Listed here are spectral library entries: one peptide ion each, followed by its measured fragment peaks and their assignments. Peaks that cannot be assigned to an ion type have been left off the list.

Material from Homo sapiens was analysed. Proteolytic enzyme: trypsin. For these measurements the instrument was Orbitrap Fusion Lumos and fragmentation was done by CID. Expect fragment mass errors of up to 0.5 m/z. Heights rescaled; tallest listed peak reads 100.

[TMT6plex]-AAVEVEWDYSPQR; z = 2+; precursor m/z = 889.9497
301.21 | 13 = b1
344.24 | 23 = a2
372.29 | 21 = b2
471.33 | 21 = b3
600.38 | 40 = b4
650.29 | 100 = y5
699.37 | 18 = b5
828.42 | 37 = b6
829.56 | 23 = b6 iso1
951.44 | 21 = y7
1080.31 | 13 = y8
1129.48 | 39 = b8
1308.63 | 13 = y10
Probability: 99%

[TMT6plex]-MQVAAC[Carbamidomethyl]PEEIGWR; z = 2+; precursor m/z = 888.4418
489.25 | 100 = b2
490.23 | 38 = b2 iso1
531.32 | 50 = y4
560.28 | 36 = a3
588.27 | 62 = b3
644.34 | 88 = y11++
659.25 | 53 = b4
660.30 | 85 = y5
730.39 | 70 = b5
731.37 | 43 = b5 iso1
862.31 | 48 = a6
1117.44 | 58 = y9
1188.51 | 44 = y10
Probability: 99%

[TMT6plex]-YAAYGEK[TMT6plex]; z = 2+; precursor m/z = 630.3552
376.25 | 18 = y1
393.23 | 19 = b1
464.27 | 28 = b2
505.31 | 10 = y2
535.28 | 23 = b3
562.25 | 22 = y3
621.73 | 100 = parent-H2O++
698.27 | 13 = b4
725.36 | 24 = y4
755.31 | 12 = b5
867.56 | 41 = y6
884.56 | 18 = b6
Probability: 99%

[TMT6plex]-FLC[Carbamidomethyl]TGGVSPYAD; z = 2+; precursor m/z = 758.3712
465.19 | 56 = y4
490.22 | 3 = b2
552.17 | 59 = y5
553.12 | 8 = y5 iso1
650.29 | 4 = b3
749.44 | 8 = parent-H2O++
808.38 | 5 = b5
964.58 | 83 = b7
965.71 | 17 = b7 iso1
1051.77 | 100 = b8
Probability: 99%

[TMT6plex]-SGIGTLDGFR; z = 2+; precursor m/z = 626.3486
317.14 | 3 = b1
362.19 | 4 = y3-NH3
379.16 | 73 = y3
380.08 | 6 = y3 iso1
487.32 | 9 = b3
544.42 | 5 = b4
617.45 | 23 = parent-H2O++
645.38 | 6 = b5
758.55 | 6 = b6
855.56 | 3 = b7-H2O
873.62 | 100 = b7
930.60 | 7 = b8
935.58 | 6 = y9
1077.76 | 9 = b9
Probability: 99%